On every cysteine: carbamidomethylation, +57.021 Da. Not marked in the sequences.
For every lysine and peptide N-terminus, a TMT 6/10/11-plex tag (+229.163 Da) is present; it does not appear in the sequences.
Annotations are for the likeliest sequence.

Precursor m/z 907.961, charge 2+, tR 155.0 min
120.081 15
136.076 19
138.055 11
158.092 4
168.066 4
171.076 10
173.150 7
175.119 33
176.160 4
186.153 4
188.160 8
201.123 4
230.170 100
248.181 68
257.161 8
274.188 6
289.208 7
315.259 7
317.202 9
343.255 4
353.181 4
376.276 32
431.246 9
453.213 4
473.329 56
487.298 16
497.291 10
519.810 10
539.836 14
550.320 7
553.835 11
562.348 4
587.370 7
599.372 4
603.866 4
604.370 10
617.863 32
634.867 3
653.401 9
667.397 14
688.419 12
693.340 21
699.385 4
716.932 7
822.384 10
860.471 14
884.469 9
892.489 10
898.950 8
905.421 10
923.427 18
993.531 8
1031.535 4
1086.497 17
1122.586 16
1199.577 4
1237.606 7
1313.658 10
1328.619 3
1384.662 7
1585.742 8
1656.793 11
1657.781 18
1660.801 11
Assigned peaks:
- y1, 175.119
- y2, 274.188
- y4, 487.298
- y7, 892.489
- y8, 993.531
- y9, 1122.586
- y10, 1237.606
- b1, 317.202
- b2, 431.246
- b4, 693.340
- b5, 822.384
- b6, 923.427
- b7, 1086.497
- b8, 1199.577
- b9, 1328.619
- y1-17, 158.092
- y2-17, 257.161
- b6-18, 905.421
- a1, 289.208
- a3, 550.320
- precursor-18^2, 898.950
- immonium F, 120.081
- immonium Y, 136.076
- intact tag, 230.170
Best match: SNFDETYIENVVR
ID confidence: 0.99
PTMs: only the fixed ones
Elemental formula: C77[13C]4H124N19[15N]O27
Monoisotopic mass: 1813.9049 Da
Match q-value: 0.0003
Source protein: Sterile alpha motif domain-containing protein 9-like (SAMD9L, Q8IVG5)
Precursor neutral mass: 1813.907 Da

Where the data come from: organism=Homo sapiens. Experimental condition: material: lung tissue; clinical group: never-smoker lung adenocarcinoma without EGFR or ALK alteration; extract: tryptic peptides, high-pH reversed-phase fraction, global proteome; fraction: 22. Digestion protease: trypsin. These are HCD spectra acquired on Q Exactive.